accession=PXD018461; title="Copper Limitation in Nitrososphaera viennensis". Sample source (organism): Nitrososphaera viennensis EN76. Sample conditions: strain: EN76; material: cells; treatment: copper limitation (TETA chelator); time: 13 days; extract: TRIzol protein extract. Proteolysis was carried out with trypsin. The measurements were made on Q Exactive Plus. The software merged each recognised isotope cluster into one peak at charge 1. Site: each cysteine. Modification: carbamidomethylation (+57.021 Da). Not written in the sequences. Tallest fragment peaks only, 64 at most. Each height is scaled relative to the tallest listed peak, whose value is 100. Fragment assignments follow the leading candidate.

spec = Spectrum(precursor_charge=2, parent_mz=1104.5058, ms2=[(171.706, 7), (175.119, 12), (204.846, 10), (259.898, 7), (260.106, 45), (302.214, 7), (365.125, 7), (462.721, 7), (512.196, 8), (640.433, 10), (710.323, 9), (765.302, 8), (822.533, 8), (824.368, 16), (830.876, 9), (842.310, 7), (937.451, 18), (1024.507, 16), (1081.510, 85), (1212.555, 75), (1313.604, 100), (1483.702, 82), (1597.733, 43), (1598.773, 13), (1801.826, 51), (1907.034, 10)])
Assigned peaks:
- y1, 175.119
- b2, 260.106
- internal CFG, 365.125
- internal CFGF, 512.196
- y6, 710.323
- b7-NH3, 765.302
- y7, 824.368
- y8, 937.451
- y9, 1024.507
- y10, 1081.510
- y11, 1212.555
- y12, 1313.604
- y14, 1483.702
- y15, 1597.733
- y17, 1801.826
Putative peptide: VCFGFNGLTMGSLNSSMVMR - 0.99
Calculated mass: 2206.9996 Da
Bonds covered: 12 of 19
Protein: Urease subunit beta (ureB1, A0A060HQ93)
Location: 115-134
Organism: Nitrososphaera viennensis